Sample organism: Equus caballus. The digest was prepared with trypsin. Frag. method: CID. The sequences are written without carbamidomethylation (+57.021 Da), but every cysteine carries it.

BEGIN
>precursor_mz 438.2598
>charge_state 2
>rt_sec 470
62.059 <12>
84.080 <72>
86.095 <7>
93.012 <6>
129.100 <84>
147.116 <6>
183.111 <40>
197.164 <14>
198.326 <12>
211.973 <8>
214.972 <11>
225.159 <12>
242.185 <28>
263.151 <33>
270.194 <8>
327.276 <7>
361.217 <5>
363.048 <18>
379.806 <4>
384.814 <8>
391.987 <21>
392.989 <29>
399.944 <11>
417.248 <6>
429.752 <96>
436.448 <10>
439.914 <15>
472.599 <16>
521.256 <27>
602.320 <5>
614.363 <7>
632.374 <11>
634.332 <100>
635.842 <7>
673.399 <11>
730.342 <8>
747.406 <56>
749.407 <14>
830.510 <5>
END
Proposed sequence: KILCVSR
Confidence: secure, 99%
Runners-up: none in contention
Formula: C37H70N12O10S; Theoretical neutral mass: 874.5059 Da; Precursor error: -0.9 ppm; Intensity explained: 49%; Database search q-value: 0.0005
Fragment assignments: 361.217 y3, 521.256 y4, 634.332 y5, 747.406 y6, 242.185 b2, 614.363 b5, 225.159 b2-NH3, 327.276 a3, 429.752 precursor-NH3++, 84.080 imm(K-NH3), 86.095 imm(L/I)